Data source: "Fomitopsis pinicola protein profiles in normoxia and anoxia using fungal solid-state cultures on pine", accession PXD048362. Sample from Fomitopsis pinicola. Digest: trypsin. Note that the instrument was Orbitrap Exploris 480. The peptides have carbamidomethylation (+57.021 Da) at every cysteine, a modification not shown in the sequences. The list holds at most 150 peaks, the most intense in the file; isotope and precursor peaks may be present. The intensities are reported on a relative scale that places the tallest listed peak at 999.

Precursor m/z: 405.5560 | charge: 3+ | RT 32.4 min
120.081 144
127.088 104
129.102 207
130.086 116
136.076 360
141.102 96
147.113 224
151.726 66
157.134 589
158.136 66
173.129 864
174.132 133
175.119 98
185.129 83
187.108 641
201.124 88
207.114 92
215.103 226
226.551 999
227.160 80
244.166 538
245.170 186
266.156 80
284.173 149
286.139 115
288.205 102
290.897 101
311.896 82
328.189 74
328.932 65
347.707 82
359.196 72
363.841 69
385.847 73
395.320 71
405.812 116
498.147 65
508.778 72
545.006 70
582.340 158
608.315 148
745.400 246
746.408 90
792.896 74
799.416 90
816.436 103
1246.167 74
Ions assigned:
147.113 → y(1)
284.173 → y(2)
582.340 → y(5)
745.400 → y(6)
816.436 → y(7)
185.129 → b(2)
129.102 → y(1)-H2O
130.086 → y(1)-NH3
799.416 → y(7)-NH3
157.134 → a(2)
286.139 → int DVA
328.189 → int IDV
136.076 → Y immonium
158.136 → a(2) iso1
746.408 → y(6) iso1
Possible sequences:
1) AIDVAYANIHK, near certain
Molecular formula: C55H87N15O16
Monoisotopic mass: 1213.6455 Da
Share of listed intensity explained: 32%
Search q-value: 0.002
Measured neutral mass: 1213.646 Da
Order not fixed by the main ion series: A1-I2, D3-V4, A7-I9